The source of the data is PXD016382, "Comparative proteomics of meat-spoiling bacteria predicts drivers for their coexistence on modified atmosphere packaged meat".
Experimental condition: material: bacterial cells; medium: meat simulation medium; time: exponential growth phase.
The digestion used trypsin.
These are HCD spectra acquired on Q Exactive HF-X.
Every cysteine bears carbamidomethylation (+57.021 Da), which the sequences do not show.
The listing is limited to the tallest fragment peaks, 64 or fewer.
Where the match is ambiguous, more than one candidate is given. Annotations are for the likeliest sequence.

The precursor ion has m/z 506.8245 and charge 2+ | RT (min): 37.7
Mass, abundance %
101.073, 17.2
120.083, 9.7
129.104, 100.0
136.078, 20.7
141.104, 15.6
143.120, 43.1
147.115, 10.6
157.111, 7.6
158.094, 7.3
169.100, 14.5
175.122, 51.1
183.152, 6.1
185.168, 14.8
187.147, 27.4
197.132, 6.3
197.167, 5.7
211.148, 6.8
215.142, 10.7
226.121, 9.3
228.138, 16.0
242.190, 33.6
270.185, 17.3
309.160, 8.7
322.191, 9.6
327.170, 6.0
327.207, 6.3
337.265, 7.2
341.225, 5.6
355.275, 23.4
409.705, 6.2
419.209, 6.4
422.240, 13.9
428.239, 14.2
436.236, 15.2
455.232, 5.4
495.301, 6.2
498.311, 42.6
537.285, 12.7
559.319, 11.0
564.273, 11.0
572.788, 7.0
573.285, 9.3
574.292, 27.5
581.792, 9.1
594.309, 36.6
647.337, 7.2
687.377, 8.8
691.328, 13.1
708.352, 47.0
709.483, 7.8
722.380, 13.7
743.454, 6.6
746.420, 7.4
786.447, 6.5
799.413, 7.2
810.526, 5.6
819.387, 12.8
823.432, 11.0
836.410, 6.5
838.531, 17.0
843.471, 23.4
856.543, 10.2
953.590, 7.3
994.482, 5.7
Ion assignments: y_1+ +R = 175.122 | y_7+ = 743.454 | y_8+ +L = 856.543 | b_7+ = 709.483 | b_8+ +E = 838.531 | y_1-H2O+ = 157.111 | y_1-NH3+ = 158.094 | parent-NH3++ = 498.311
Leading candidate: RLIVGGLER
P(correct): 98%
Intensity explained: 15%; Bonds covered: 4 of 8; Protein match: Lysine--tRNA ligase (lysS, A0A291BXU3); Residues: 248-256; Order not shown by the fragments: I3-L7
Likely co-fragmented peptide: LKIPAGTQNGTNFR, charge 3, m/z 506.29; its peaks: b_2+ = 242.190 | y_2+ = 322.191 | b_3+ = 355.275 | y_3+ = 436.236 | y_4+ = 537.285 | y_5+ = 594.309 | y_6+ = 708.352 | y_7+ = 836.410 | y_9+ = 994.482